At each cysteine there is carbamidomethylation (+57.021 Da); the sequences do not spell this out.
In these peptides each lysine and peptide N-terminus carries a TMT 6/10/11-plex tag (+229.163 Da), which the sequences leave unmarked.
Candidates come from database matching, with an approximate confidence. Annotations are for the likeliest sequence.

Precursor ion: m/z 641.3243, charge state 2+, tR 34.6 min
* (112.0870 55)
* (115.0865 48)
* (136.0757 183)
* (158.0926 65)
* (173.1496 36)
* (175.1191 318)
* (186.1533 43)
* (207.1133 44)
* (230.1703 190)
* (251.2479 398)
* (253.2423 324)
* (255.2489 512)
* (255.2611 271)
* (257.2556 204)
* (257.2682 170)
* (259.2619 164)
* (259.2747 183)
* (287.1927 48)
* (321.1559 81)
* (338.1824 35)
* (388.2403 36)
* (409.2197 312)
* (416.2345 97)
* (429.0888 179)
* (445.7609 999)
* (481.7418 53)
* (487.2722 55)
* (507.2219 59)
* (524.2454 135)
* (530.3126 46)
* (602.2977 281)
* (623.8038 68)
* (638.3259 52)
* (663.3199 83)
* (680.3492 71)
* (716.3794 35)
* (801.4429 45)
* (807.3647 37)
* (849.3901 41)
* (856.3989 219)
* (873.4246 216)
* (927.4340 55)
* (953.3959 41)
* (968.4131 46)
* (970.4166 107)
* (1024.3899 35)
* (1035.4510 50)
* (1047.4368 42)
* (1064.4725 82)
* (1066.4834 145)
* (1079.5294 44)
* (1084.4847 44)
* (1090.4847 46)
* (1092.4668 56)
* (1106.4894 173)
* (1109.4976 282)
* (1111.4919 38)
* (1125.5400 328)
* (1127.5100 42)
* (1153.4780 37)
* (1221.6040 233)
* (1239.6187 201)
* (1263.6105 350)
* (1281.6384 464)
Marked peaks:
mz,ion
175.1191,y1 +R
338.1824,y2 +Y
409.2197,y3 +A
524.2454,y4 +D
680.3492,y5 +R
287.1927,b1 +G
416.2345,b2 +E
487.2722,b3 +A
602.2977,b4 +D
873.4246,b6 +RD
158.0926,y1-17
321.1559,y2-17
507.2219,y4-17
663.3199,y5-17
849.3901,y7-17
856.3989,b6-17
927.4340,b7-17
388.2403,a2
1281.6384,p
112.0870,immonium R-17
136.0757,immonium Y
230.1703,tag ion
Possible sequences:
* GEADRDAYR [99%]
PTMs: only the fixed ones | Molecular formula: C50[13C]4H85N16[15N]O19 | Precursor mass error: +2.2 ppm | Share of listed intensity explained: 33% | Cleavages seen: 8 of 8 | Taxon: Cyprinodon variegatus | Measured neutral mass: 1280.634 Da | Residues the ladder does not order: none

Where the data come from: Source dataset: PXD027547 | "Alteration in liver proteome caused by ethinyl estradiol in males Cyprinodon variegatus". Species sampled: Cyprinodon variegatus. Liver proteins extracted in urea/thiourea/CHAPS by sonication, acetone precipitated, trypsin digested, TMT10-plex labelled, pooled, high-pH reversed-phase fractionated into 8 fractions; nanoLC (EASY-nLC) ESI-MS/MS on LTQ Orbitrap Elite. Sample details: run type: fraction series; material: liver; sex: male; TMT mix: 5 ethinyl estradiol 100 ng/L pools and 5 solvent control (DMSO) pools; time: 7 days exposure. enzyme=trypsin. Instrument used: LTQ Orbitrap Elite.